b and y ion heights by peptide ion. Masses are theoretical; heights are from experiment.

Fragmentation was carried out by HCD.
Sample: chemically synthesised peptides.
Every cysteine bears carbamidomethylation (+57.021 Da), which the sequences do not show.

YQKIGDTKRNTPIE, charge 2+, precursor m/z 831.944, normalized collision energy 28
292.129 75 b2
358.197 41 y3
420.224 21 b3
459.245 8 y4
533.308 62 b4
590.330 10 b5
653.349 21 b11²⁺
686.383 100 y12²⁺
701.875 8 b12²⁺
705.357 27 b6
729.389 15 y6
750.412 21 y13²⁺
758.418 89 b13²⁺
806.404 5 b7
857.484 6 y7
934.499 5 b8
958.532 46 y8
1073.559 15 y9
1090.600 5 b9
1130.580 91 y10
1204.643 4 b10
1243.664 59 y11
1305.691 24 b11
1371.759 28 y12

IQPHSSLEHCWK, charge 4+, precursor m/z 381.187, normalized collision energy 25
147.113 5 y1
238.634 4 b4²⁺
242.150 13 b2
315.644 20 y4²⁺
333.192 5 y2
380.166 4 y5²⁺
395.182 47 y9³⁺
427.533 100 y10³⁺
436.708 7 y6²⁺
459.212 4 b11³⁺
480.224 9 y7²⁺
493.223 20 y3
523.740 38 y8²⁺
592.269 38 y9²⁺
630.282 20 y4
759.324 9 y5
872.408 4 y6
1046.472 4 y8

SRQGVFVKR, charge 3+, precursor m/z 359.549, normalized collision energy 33
175.119 100 y1
186.603 3 b3²⁺
201.645 4 y3²⁺
215.114 6 b4²⁺
244.140 16 b2
275.179 9 y4²⁺
303.214 48 y2
372.199 13 b3
402.282 68 y3
429.220 95 b4
528.289 46 b5
549.351 73 y4
675.357 12 b6
705.441 3 y6

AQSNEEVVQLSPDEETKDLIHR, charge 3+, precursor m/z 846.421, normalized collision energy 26
175.119 10 y1
200.103 51 b2
287.135 10 b3
312.178 5 y2
425.262 2 y3
530.221 12 b5
538.346 7 y4
570.804 7 y9²⁺
628.318 2 y10²⁺
653.373 7 y5
659.263 5 b6
676.844 32 y11²⁺
720.360 68 y12²⁺
758.332 7 b7
776.902 34 y13²⁺
840.931 32 y14²⁺
857.400 5 b8
890.465 80 y15²⁺
940.000 39 y16²⁺
985.458 2 b9
1004.521 32 y17²⁺
1069.042 20 y18²⁺
1098.543 5 b10
1126.064 17 y19²⁺
1169.580 100 y20²⁺
1233.609 5 y21²⁺
1352.680 15 y11
1439.713 10 y12
1552.797 5 y13

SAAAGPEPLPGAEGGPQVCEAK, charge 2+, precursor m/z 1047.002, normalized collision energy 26
147.113 2 y1
218.150 3 y2
230.114 6 b3
301.151 4 b4
347.193 2 y3
358.172 5 b5
507.223 14 y4
584.267 14 b7
606.292 4 y5
650.304 17 y13²⁺
681.320 2 b8
755.372 22 y15²⁺
794.404 34 b9
831.403 5 y7
868.420 38 y17²⁺
888.424 6 y8
896.930 44 y18²⁺
932.449 26 y19²⁺
945.446 15 y9
967.967 14 y20²⁺
1003.486 2 y21²⁺
1019.516 3 b12
1074.488 8 y10
1145.526 4 y11
1148.558 4 b13
1202.547 5 y12
1262.601 2 b15
1299.600 100 y13
1412.684 3 y14
1509.737 42 y15
1586.781 3 b18
1638.779 1 y16
1735.832 6 y17
1792.853 4 y18

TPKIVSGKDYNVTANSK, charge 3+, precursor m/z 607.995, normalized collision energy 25
327.203 33 b3
440.287 33 b4
463.769 33 b9²⁺
520.273 67 y5
545.301 17 b10²⁺
598.799 17 y11²⁺
602.322 100 b11²⁺
619.341 33 y6
642.315 33 y12²⁺
651.856 17 b12²⁺
691.849 83 y13²⁺
733.384 33 y7
748.391 67 y14²⁺
812.439 50 y15²⁺
1011.474 17 y9

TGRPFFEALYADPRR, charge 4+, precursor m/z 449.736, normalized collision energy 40
158.092 3 b3²⁺
175.119 36 y1
214.640 100 y3²⁺
307.672 2 y5²⁺
315.178 10 b3
353.687 1 b6²⁺
389.204 11 y6²⁺
428.273 19 y3
445.746 7 y7²⁺
481.264 8 y8²⁺
543.300 1 y4
545.786 3 y9²⁺
559.299 14 b5
614.337 2 y5
706.367 6 b6
777.400 2 y6
835.410 5 b7
906.447 3 b8
1019.531 1 b9

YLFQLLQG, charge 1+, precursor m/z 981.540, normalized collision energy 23
204.098 10 y2
277.155 18 b2
317.182 6 y3
424.223 9 b3
430.266 12 y4
552.282 48 b4
558.325 24 y5
665.366 100 b5
705.393 13 y6
778.450 60 b6
906.508 9 b7

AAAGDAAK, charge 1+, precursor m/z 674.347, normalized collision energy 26
147.113 23 y1
218.150 20 y2
289.187 83 y3
386.167 28 b5
457.204 75 b6
461.235 23 y5
528.241 100 b7
532.273 47 y6

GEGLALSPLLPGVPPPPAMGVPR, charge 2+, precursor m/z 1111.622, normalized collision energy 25
272.172 2 y2
428.214 2 b5
428.262 2 y4
541.298 5 b6
628.330 11 b7
636.350 3 y13²⁺
725.383 2 b8
797.961 5 y16²⁺
824.445 2 y8
838.467 12 b9
841.477 4 y17²⁺
921.497 4 y9
933.537 11 y19²⁺
951.551 39 b10
1018.550 100 y10
1105.625 1 b12
1117.619 1 y11
1174.640 2 y12
1204.694 32 b13
1271.693 88 y13
1301.746 1 b14
1384.777 7 y14
1594.914 23 y16
1681.946 8 y17
1795.030 1 y18

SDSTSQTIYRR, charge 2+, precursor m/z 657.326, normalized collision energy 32
175.119 14 y1
203.066 9 b2
290.098 4 b3
331.220 1 y2
418.741 1 y6²⁺
462.257 4 y7²⁺
494.283 2 y3
512.780 4 y8²⁺
556.296 100 y9²⁺
607.367 1 y4
613.810 2 y10²⁺
707.284 1 b7
708.415 2 y5
836.474 1 y6
923.506 2 y7
1139.533 5 b10